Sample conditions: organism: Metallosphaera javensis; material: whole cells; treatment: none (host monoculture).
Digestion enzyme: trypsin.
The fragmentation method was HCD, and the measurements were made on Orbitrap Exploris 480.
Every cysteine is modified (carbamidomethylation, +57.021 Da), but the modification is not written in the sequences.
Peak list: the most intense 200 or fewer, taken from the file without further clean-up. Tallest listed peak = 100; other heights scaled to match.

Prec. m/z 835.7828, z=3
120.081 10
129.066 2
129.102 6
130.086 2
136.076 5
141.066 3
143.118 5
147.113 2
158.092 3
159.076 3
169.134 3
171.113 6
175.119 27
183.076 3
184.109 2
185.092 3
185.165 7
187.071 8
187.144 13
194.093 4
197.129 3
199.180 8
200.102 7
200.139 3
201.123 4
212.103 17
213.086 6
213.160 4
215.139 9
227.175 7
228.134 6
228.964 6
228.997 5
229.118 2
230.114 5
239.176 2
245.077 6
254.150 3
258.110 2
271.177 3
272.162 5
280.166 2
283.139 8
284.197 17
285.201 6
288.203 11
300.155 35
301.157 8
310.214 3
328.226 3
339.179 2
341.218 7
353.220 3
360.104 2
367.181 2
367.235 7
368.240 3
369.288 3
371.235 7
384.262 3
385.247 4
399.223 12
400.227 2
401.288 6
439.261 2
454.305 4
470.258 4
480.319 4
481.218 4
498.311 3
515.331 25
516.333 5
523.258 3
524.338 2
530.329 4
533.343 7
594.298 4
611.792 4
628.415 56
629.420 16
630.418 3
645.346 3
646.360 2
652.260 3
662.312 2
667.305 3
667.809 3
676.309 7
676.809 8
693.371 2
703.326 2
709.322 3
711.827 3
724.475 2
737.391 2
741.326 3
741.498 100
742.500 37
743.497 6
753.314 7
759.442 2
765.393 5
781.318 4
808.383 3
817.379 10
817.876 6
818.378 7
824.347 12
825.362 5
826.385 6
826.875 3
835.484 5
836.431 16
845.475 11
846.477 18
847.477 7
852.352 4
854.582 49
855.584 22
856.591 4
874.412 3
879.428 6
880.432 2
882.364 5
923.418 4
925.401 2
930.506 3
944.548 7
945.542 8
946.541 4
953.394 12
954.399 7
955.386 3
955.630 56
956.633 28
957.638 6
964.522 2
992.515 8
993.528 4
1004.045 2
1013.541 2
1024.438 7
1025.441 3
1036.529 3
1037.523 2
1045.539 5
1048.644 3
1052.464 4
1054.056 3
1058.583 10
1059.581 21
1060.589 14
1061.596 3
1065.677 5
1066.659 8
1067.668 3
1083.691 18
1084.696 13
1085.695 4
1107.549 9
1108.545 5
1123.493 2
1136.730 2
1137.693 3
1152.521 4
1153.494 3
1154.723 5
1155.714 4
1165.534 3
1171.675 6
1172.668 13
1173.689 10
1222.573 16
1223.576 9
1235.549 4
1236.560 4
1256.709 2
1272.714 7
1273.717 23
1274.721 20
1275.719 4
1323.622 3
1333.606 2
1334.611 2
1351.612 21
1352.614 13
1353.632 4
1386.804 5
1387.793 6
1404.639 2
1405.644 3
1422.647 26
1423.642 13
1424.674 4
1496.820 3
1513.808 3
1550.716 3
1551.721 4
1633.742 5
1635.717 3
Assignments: [(143.118, "int VA-CO"), (158.092, "y1-NH3"), (159.076, "a2"), (171.113, "int VA"), (175.119, "y1"), (185.165, "int LV-CO"), (187.071, "b2"), (187.144, "int TI-CO"), (197.129, "int TI-H2O"), (199.180, "int II-CO"), (200.102, "int AQ"), (200.139, "int NL-CO"), (201.123, "int DL-CO"), (212.103, "int QT-H2O"), (213.160, "int LV"), (215.139, "int TI"), (227.175, "int II"), (228.134, "int NL"), (229.118, "int DL"), (230.114, "int QT"), (245.077, "int DE"), (271.177, "y2-NH3"), (272.162, "a3"), (284.197, "int LVA"), (285.201, "int LVA iso1"), (288.203, "y2"), (300.155, "b3"), (301.157, "b3 iso1"), (310.214, "int TII-H2O"), (328.226, "int TII"), (341.218, "int IIN"), (360.104, "int DDE"), (384.262, "y3-NH3"), (385.247, "int LVAT"), (399.223, "b4"), (400.227, "b4 iso1"), (401.288, "y3"), (454.305, "int IIIN"), (470.258, "b5"), (515.331, "y4"), (516.333, "y4 iso1"), (533.343, "y9-H2O²⁺"), (611.792, "b12²⁺"), (628.415, "y5"), (629.420, "y5 iso1"), (630.418, "y5 iso2"), (667.305, "b13-H2O²⁺"), (667.809, "b13-H2O²⁺ iso1"), (676.309, "b13²⁺"), (676.809, "b13²⁺ iso1"), (711.827, "b14²⁺"), (724.475, "y6-NH3"), (737.391, "a8"), (741.498, "y6"), (742.500, "y6 iso1"), (765.393, "b8"), (817.379, "b16-H2O²⁺"), (817.876, "b16-H2O²⁺ iso1"), (818.378, "b16-H2O²⁺ iso2"), (826.385, "b16²⁺"), (854.582, "y7"), (855.584, "y7 iso1"), (856.591, "y7 iso2"), (874.412, "b17-NH3²⁺"), (879.428, "b9"), (880.432, "b9 iso1"), (930.506, "y16-H2O²⁺"), (955.630, "y8"), (956.633, "y8 iso1"), (957.638, "y8 iso2"), (964.522, "a10"), (992.515, "b10"), (1045.539, "y19-NH3²⁺"), (1054.056, "y19²⁺"), (1065.677, "y9-H2O"), (1066.659, "y9-NH3"), (1067.668, "y9-NH3 iso1"), (1083.691, "y9"), (1084.696, "y9 iso1"), (1085.695, "y9 iso2"), (1107.549, "b11"), (1108.545, "b11 iso1"), (1137.693, "y10-NH3"), (1154.723, "y10"), (1222.573, "b12"), (1223.576, "b12 iso1"), (1323.622, "a13"), (1333.606, "b13-H2O"), (1334.611, "b13-H2O iso1"), (1351.612, "b13"), (1352.614, "b13 iso1"), (1404.639, "b14-H2O"), (1405.644, "b14-H2O iso1"), (1422.647, "b14"), (1423.642, "b14 iso1"), (1550.716, "b15"), (1551.721, "b15 iso1"), (1633.742, "b16-H2O")]
Possible peptides: {"ADLVATGHNLDDEAQTIIINLLR": 0.99}
Mods: none; Precursor mass error: +1.2 ppm; Intensity explained: 65%; Bond coverage: 19 of 22; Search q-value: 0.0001